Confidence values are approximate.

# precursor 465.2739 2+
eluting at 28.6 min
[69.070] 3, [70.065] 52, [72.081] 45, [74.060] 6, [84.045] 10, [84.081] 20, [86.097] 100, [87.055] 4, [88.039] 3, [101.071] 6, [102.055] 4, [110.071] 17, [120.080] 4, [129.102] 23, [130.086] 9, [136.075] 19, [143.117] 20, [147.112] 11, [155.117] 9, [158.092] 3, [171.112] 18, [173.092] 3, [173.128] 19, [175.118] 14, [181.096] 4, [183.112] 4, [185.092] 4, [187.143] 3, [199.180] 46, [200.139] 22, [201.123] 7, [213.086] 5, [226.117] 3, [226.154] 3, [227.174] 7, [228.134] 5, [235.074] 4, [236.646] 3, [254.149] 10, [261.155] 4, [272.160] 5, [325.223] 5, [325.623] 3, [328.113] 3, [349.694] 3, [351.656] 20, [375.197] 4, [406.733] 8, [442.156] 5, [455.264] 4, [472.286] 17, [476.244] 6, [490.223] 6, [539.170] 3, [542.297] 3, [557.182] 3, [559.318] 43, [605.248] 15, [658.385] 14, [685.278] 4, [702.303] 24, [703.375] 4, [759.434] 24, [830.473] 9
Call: VATVSPTVR
Conf.: 0.99
Modifications: none; Share of listed intensity explained: 39%; Backbone bonds with an ion: 6 of 8; Neutral mass: 928.533 Da; Order taken from the database: P6-V8
Marked peaks: 175.118 is y1+; 472.286 is y4+; 236.646 is y4++; 559.318 is y5+; 658.385 is y6+; 759.434 is y7+; 830.473 is y8+; 171.112 is b2+; 272.160 is b3+; 158.092 is y1-NH3+; 455.264 is y4-NH3+; 228.134 is y4-NH3++; 542.297 is y5-NH3+; 406.733 is y8-H2O++; 254.149 is b3-H2O+; 143.117 is a2+; 70.065 is imm(P); 72.081 is imm(V); 74.060 is imm(T)

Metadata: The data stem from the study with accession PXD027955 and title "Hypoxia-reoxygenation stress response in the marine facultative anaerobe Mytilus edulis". The analysed material came from Mytilus edulis. Digestion enzyme: trypsin. Which instrument? Q Exactive.